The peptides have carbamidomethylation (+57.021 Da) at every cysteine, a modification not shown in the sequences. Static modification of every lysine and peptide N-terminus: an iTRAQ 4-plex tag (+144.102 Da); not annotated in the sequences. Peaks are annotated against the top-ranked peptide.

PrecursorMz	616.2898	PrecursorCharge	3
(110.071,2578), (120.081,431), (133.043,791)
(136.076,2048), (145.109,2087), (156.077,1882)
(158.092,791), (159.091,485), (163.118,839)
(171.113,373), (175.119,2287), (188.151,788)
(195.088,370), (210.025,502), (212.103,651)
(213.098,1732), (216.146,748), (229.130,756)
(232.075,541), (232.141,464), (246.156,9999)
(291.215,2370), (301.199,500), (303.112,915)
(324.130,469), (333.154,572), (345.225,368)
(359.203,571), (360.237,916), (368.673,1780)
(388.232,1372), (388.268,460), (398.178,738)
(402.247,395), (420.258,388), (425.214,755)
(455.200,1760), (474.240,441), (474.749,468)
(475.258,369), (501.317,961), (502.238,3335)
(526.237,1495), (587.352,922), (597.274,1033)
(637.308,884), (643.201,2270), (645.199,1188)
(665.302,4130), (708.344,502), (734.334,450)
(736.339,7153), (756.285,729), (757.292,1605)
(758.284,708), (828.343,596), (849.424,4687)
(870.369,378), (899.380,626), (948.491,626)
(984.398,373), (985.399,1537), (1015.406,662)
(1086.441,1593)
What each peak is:
156.08: y1
213.10: y2
398.18: y4
455.20: y5
526.24: y6
597.27: y7
828.34: y9
899.38: y10
502.24: b4
665.30: b5
736.34: b6
849.42: b7
948.49: b8
195.09: y2-H2O
324.13: y3-NH3
232.14: a1
474.24: a4
637.31: a5
708.34: a6
171.11: int. VA
232.08: int. AC
303.11: int. AAC
110.07: imm H
133.04: imm C(cam)
136.08: imm Y
145.11: cleaved tag
Top hit: DGGQYALVAACAAGGQGH
Assignment confidence: almost certain, 99%
Alternatives: none in contention
Mods: only the fixed ones
Molecular formula: C74[13C]3H119N24[15N]O26S
Theoretical neutral mass: 1845.8550 Da
Precursor mass error: -4.0 ppm
Matched intensity: 50%

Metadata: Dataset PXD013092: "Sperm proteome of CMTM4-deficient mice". The sample under study is from Mus musculus. Sample details: material: sperm; itraq mix: Cmtm4 knockout and wild type. Enzymatic digestion was performed using trypsin. Acquisition instrument: Q Exactive.